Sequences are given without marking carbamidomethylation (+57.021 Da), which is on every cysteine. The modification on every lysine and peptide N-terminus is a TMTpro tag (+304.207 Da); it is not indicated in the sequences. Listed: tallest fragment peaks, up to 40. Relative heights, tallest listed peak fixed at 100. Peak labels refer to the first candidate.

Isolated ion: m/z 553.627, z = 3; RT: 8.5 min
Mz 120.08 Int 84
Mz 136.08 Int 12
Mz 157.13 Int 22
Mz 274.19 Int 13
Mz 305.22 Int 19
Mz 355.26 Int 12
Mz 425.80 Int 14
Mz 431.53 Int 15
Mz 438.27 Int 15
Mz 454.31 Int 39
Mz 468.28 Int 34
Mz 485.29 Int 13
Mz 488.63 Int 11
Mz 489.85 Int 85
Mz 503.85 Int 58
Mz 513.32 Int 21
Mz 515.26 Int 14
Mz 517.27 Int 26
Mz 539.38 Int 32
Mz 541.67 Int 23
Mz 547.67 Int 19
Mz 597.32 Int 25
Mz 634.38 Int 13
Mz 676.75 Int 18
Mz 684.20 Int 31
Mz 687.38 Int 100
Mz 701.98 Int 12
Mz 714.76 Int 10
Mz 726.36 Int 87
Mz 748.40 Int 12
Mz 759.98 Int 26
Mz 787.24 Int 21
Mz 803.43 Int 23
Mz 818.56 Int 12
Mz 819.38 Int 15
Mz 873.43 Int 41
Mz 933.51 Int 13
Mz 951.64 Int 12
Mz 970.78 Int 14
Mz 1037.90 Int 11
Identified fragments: 274.19 y(2) +VR, 517.27 y(4) +NE, 687.38 y(6) +GL, 933.51 y(8) +FV, 468.28 b(1) +Y, 597.32 b(2) +E, 726.36 b(3) +E, 873.43 b(4) +F, 120.08 imm(F), 136.08 imm(Y)
Putative peptide: YEEFVGLNEVR
Match confidence: 0.99
Could also be: none
Formula: C69[13C]7H116N16[15N]2O23
Theoretical neutral mass: 1657.8636 Da
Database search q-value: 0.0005
From protein: Mitochondrial potassium channel (CCDC51, Q96ER9)
Residues the ladder does not order: G6-L7, N8-E9, V10-R11

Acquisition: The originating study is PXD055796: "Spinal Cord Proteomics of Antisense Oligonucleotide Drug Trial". The sample was taken from Homo sapiens. Sample conditions: run type: fraction series; material: spinal cord tissue; extract: high-pH reversed-phase peptide fraction; fraction: 60. Digestion enzyme: trypsin. Recorded with HCD fragmentation (instrument: Orbitrap Astral).